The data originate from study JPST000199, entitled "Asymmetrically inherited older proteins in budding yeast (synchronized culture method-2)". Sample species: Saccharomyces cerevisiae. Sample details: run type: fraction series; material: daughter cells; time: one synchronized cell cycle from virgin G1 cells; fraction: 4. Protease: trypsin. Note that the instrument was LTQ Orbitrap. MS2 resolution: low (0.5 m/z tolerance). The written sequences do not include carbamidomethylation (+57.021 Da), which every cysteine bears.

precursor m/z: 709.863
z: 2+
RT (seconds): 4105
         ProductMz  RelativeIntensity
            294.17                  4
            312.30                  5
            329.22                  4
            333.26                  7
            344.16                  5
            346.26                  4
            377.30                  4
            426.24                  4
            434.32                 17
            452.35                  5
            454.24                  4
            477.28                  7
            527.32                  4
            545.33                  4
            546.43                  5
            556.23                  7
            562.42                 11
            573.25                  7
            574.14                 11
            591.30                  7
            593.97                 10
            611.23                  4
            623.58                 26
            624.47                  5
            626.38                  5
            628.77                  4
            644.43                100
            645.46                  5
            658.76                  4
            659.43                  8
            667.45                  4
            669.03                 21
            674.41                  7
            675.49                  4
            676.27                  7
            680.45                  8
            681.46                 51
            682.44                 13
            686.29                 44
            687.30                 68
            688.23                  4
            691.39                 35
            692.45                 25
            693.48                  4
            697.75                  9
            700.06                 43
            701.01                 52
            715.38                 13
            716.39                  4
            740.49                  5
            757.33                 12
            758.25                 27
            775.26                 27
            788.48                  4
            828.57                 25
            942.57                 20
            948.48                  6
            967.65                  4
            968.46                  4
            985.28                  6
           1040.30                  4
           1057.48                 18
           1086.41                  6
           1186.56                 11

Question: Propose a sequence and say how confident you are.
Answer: MTEDNIAPITSVK (99%)

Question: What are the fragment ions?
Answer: y(3) +SVK = 333.26, y(4) +T = 434.32, y(6) +PI = 644.43, y(7) +A = 715.38, y(8) +I = 828.57, y(9) +N = 942.57, y(10) +D = 1057.48, y(11) +E = 1186.56, y(11)++ = 593.97, b(4) = 477.28, b(5) +N = 591.30, b(7) +IA = 775.26, b(9) +PI = 985.28, b(10) +T = 1086.41, y(6)-H2O = 626.38, b(3)-H2O = 344.16, b(5)-H2O = 573.25, b(5)-NH3 = 574.14, b(6)-H2O = 686.29, b(6)-NH3 = 687.30, b(7)-H2O = 757.33, b(7)-NH3 = 758.25, a(6) = 676.27, parent-H2O++ = 701.01, y(6) 13C = 645.46, b(6)-NH3 13C = 688.23, y(7) 13C = 716.39